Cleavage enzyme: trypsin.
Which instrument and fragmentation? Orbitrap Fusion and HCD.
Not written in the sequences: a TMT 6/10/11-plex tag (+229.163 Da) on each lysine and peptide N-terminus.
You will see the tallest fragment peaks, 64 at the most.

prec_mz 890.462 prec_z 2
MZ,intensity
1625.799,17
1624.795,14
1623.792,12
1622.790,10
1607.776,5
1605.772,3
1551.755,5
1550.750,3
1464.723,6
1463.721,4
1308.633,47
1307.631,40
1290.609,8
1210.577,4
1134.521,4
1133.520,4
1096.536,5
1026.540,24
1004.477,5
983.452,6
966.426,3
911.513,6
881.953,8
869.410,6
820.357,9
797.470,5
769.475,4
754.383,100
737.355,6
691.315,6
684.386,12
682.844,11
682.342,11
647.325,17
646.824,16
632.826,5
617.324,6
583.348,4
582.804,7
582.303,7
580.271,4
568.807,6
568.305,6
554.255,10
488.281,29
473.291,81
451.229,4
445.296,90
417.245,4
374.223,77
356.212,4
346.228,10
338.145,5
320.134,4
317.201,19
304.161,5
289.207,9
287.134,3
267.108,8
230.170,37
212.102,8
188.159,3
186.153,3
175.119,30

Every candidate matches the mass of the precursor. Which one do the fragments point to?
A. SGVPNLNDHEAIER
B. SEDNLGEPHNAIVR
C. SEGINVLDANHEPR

The answer is SGVPNLNDHEAIER, option A. Matched ions (b and y): 22 for A, 3 for B and 3 for C.

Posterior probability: 99%
Ions assigned: 175.12 y1, 304.16 y2, 417.25 y3, 488.28 y4, 617.32 y5, 754.38 y6, 869.41 y7, 983.45 y8, 1096.54 y9, 1210.58 y10, 1307.63 y11, 1463.72 y13, 317.20 b1, 374.22 b2, 473.29 b3, 684.39 b5, 797.47 b6, 911.51 b7, 1026.54 b8, 582.30 b9(2+), 646.82 b10(2+), 682.34 b11(2+), 287.13 y2-NH3, 737.36 y6-NH3, 966.43 y8-NH3, 1290.61 y11-NH3, 356.21 b2-H2O, 289.21 a1, 346.23 a2, 445.30 a3, 769.48 a6, 881.95 precursor-NH3(2+), 212.10 internal-PN, 267.11 internal-HE, 320.13 internal-HEA-H2O, 338.15 internal-HEA, 451.23 internal-HEAI, 554.26 internal-PNLND, 691.32 internal-PNLNDH, 230.17 intact tag, 582.80 b9(2+) isotope, 647.33 b10(2+) isotope, 682.84 b11(2+) isotope, 1308.63 y11 isotope, 1464.72 y13 isotope